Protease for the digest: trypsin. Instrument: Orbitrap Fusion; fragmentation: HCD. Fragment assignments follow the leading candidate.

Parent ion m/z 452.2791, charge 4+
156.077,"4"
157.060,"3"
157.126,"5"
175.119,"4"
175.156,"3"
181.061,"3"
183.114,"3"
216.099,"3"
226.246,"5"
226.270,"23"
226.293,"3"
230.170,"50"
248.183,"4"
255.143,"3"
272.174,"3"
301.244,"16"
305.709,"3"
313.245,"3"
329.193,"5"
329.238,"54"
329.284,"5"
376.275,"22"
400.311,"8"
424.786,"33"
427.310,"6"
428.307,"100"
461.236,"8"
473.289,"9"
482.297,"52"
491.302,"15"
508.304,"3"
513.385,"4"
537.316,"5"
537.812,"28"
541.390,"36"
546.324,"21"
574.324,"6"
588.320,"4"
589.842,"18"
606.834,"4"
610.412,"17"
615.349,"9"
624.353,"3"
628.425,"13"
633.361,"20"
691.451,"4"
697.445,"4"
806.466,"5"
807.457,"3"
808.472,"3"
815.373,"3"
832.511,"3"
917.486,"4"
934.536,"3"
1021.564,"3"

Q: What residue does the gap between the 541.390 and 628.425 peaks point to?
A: The gap equals 87.035 and corresponds to serine (S), which has a residue mass of 87.032.

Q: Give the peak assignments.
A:
y1	376.275
y2	491.302
y3(2+)	424.786
y4(2+)	482.297
y5(2+)	546.324
y6(2+)	589.842
y7(2+)	633.361
b1	329.238
b2	428.307
b3	541.390
b4	628.425
y2-H2O	473.289
y5-H2O(2+)	537.316
y5-NH3(2+)	537.812
y7-H2O(2+)	624.353
b4-H2O	610.412
b5-H2O	697.445
a1	301.244
a2	400.311
internal SQ	216.099
internal DK(tmt)D	588.320
tag ion	230.170

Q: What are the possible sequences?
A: (tmt)-VVLSSQDK(tmt)DK(tmt) - confident, 99%

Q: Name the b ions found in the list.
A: b1, b2, b3 and b4.

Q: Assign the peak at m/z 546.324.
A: At m/z 546.324 the ion is y5(2+), which denotes the last 5 residues (QDKDK), charge 2+.

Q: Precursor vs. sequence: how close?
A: Calc. m/z 452.2790, error +0.3 ppm.